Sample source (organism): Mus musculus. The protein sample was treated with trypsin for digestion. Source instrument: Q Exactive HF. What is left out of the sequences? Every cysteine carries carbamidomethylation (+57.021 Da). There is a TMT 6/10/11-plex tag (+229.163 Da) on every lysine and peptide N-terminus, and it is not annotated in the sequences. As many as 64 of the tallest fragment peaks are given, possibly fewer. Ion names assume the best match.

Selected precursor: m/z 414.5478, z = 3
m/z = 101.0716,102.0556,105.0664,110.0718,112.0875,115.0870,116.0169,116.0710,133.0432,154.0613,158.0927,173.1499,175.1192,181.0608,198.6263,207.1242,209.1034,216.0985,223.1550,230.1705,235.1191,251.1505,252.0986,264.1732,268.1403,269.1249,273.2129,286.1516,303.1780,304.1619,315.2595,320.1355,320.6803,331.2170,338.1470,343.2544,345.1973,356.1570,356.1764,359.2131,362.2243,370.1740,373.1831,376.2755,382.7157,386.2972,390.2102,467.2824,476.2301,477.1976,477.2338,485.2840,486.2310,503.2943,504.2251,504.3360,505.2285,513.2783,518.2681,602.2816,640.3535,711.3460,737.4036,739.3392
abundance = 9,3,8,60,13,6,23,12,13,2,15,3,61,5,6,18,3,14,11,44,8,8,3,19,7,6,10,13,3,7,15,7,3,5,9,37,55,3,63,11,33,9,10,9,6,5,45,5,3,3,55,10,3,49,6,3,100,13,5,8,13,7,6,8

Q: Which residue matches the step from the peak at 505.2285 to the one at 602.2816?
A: Between the peaks lies a gap of 97.0531, matching proline (P), for which the residue mass is 97.0528.

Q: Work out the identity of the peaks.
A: {"y1": 175.1192, "y2": 303.1780, "y3": 390.2102, "y4": 503.2943, "y5": 640.3535, "y5^2": 320.6803, "y6": 737.4036, "b1": 345.1973, "b2": 505.2285, "b3": 602.2816, "b4": 739.3392, "b4^2": 370.1740, "y1-17": 158.0927, "y2-17": 286.1516, "y3-17": 373.1831, "y4-18": 485.2840, "a2": 477.2338, "a4": 711.3460, "PH-28 internal": 207.1242, "SQ internal": 216.0985, "HI-28 internal": 223.1550, "PH internal": 235.1191, "HI internal": 251.1505, "imm Q": 101.0716, "imm H": 110.0718, "imm R-17": 112.0875, "imm C(cam)": 133.0432, "whole tag": 230.1705}

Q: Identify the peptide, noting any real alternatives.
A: DCPHISQR
How sure: 0.99

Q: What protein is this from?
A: Polymerase delta-interacting protein 2 (Poldip2, Q91VA6), residues 142 to 149.

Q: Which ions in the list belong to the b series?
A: b1, b2, b3 and b4.

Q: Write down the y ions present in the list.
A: y1, y2, y3, y4, y5 and y6.

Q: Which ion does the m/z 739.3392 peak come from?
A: The peak at m/z 739.3392 is b4: the first 4 residues (DCPH), charge 1+.